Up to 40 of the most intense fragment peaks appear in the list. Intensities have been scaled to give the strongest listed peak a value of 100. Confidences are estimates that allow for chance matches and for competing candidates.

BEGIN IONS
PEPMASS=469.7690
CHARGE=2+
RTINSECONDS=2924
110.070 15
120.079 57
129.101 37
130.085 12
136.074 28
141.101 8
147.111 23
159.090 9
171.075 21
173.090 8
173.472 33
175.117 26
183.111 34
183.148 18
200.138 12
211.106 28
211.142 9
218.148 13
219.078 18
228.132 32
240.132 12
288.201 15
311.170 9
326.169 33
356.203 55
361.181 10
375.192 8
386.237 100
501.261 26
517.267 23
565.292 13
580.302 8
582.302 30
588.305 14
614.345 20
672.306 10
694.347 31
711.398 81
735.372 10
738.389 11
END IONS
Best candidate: LNPLDPAAK
Estimated confidence: 0.99
Modifications: none; Matched intensity: 55%; Cleavages seen: 6 of 8; Observed mass: 937.523 Da
Peak annotations:
- y4, 386.237
- y7, 711.398
- y7²⁺, 356.203
- y1-H2O, 129.101
- int. PLD, 326.169
- b2, 228.132
- b2-NH3, 211.106
- y5, 501.261
- y1, 147.111
- y6, 614.345
- int. PL-CO, 183.148
- int. PLDPAA, 565.292
- y2, 218.148
- a2, 200.138
- int. PAA, 240.132
- y1-NH3, 130.085
- int. PL, 211.142

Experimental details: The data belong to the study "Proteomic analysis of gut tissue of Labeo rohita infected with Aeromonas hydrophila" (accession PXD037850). Material from Labeo rohita was analysed. Proteomic comparison of intestine tissue of Labeo rohita (rohu) infected with Aeromonas hydrophila versus PBS-injected controls, sampled 48 hours after challenge. Label-free discovery proteomics on four pooled samples per group, with targeted SRM validation. Conditions of this sample: material: intestine tissue; treatment: vehicle (PBS injection); time: 48 hours post infection. Digested with trypsin. Run on Orbitrap Fusion, fragmented with HCD.